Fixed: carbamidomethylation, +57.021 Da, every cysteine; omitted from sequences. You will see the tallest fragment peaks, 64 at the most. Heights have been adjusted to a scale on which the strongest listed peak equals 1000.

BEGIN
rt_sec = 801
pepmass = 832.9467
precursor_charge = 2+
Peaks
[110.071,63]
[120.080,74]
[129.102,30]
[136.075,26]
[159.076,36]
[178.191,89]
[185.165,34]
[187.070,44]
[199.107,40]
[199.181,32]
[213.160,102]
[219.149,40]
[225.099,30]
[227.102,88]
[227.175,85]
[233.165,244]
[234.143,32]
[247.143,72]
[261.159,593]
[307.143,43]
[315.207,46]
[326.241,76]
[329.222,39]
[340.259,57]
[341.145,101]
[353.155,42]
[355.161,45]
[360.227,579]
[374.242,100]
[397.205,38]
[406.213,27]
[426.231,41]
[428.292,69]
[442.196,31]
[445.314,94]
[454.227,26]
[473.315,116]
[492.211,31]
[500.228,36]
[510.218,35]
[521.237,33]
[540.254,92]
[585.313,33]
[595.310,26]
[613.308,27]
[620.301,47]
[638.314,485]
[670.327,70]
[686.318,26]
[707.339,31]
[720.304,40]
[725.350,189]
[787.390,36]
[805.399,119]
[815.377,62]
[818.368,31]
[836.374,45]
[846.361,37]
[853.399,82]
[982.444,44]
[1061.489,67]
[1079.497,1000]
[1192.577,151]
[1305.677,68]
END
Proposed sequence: LFVLLPEQSPGSYSK
Match probability: 99%
Modifications: none
Error: -2.0 ppm
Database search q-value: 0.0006
Precursor neutral mass: 1663.879 Da
Residues whose order the peaks leave open: L1-F2, P10-S12, S14-K15
Explained peaks:
y2 +SK: 234.143
y3 +Y: 397.205
y6 +PGS: 638.314
y7 +S: 725.350
y8 +Q: 853.399
y9 +E: 982.444
y10 +P: 1079.497
y10²⁺: 540.254
y11 +L: 1192.577
y12 +L: 1305.677
b2 +LF: 261.159
b3 +V: 360.227
b4 +L: 473.315
y1-H2O: 129.102
y6-H2O: 620.301
y7-H2O: 707.339
y8-NH3: 836.374
y10-H2O: 1061.489
a2: 233.165
a4: 445.314
VL-CO internal: 185.165
PE-CO internal: 199.107
LL-CO internal: 199.181
VL internal: 213.160
FV-CO internal: 219.149
PE internal: 227.102
LL internal: 227.175
FV internal: 247.143
VLL internal: 326.241
PEQ internal: 355.161
PGSYS internal: 492.211
Imm-F: 120.080
Imm-Y: 136.075

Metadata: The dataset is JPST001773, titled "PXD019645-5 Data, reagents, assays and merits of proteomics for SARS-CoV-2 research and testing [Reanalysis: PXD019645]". The protease used was trypsin. Acquired on Orbitrap Fusion Lumos.